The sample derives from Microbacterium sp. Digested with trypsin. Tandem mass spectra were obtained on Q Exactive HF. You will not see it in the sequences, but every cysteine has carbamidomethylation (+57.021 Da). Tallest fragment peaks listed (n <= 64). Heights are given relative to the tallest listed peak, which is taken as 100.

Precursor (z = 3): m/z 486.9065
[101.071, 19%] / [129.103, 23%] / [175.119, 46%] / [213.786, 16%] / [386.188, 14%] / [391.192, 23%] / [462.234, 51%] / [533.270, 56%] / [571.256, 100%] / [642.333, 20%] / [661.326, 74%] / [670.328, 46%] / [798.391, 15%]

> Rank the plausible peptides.
NDRGQVQQAATDR
Match confidence: 99%
Close rivals: none close

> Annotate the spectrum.
immonium Q 101.071
y1 175.119
y7-H2O++ 386.188
y3 391.192
y4 462.234
y5 533.270
b5 571.256
a6 642.333
y6 661.326
b6 670.328
b7 798.391

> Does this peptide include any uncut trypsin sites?
1 found, after R3.

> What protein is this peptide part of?
Protein translocase subunit SecA (secA, A0AAJ5V9M0, Microbacterium maritypicum), residues 873 to 885.